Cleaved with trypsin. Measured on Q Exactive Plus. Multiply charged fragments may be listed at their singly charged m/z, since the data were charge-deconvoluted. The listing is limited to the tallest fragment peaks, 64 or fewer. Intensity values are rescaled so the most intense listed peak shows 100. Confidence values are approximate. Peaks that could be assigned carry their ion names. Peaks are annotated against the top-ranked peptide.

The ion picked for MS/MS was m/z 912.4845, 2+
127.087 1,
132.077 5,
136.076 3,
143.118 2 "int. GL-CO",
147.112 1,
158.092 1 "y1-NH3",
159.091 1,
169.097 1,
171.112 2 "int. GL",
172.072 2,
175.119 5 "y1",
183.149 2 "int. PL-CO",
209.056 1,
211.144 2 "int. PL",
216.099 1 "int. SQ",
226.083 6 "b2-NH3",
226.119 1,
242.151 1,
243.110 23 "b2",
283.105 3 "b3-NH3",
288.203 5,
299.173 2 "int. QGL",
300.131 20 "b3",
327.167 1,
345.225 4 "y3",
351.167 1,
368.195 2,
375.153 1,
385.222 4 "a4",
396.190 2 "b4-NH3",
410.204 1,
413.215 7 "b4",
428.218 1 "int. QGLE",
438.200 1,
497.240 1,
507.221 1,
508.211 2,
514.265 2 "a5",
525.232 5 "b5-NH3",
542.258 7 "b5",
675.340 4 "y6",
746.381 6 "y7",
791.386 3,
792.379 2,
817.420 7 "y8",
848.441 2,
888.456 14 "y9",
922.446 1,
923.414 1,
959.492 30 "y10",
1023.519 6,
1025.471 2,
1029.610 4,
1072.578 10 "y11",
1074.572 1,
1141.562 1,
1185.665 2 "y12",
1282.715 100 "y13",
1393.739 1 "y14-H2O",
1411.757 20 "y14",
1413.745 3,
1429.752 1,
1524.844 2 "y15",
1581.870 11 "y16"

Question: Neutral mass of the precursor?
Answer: 1822.954 Da, obtained as 2 × (m/z − 1.00728).

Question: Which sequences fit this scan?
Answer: {"NQGLEPLIAAAASQDVAR": "very high"}

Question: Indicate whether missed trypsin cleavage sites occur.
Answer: No missed sites.

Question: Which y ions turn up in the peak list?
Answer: y1, y3, y6, y7, y8, y9, y10, y11, y12, y13, y14, y15 and y16.

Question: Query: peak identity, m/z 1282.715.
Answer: m/z 1282.715 = y13; the last 13 residues (PLIAAAASQDVAR), charge 1+.